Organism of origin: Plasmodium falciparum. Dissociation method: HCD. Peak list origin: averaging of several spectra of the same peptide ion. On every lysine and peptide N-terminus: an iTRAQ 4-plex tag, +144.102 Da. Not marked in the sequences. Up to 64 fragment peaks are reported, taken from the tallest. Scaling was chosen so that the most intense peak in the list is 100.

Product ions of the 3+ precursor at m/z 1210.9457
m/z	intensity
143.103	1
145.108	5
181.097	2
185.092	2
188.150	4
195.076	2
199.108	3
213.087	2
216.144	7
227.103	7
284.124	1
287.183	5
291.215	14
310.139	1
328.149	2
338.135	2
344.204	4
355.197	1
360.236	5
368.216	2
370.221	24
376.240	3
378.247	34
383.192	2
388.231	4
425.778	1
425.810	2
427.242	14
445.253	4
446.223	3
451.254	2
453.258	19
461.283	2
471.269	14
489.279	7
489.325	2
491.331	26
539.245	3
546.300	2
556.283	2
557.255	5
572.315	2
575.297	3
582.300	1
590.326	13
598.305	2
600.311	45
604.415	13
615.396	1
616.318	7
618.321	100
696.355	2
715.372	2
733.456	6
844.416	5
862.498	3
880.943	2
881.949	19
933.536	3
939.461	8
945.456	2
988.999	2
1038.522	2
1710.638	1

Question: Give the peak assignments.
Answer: y1 291.215, y2 378.247, y3 491.331, y4 604.415, y5 733.456, y6 862.498, y7 933.536, y14^2 881.949, b1 216.144, b2 287.183, b3 388.231, b4 489.279, b5 618.321, b6 715.372, b7 844.416, b8 945.456, b3-H2O 370.221, b4-H2O 471.269, b5-H2O 600.311, a1 188.150, a3 360.236, a4 461.283, a5 590.326, int. EP-CO 199.108, int. EP 227.103, int. PEG 284.124, int. TEP-H2O 310.139, int. TEP 328.149, int. PEGV 383.192, int. VNGR 427.242, int. PETTQ 557.255, intact tag 145.108

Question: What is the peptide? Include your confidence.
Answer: AATTEPETTQPEGVVVNGREEEQTAEEILSK
Match probability: 0.99

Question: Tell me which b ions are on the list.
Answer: b1, b2, b3, b4, b5, b6, b7 and b8.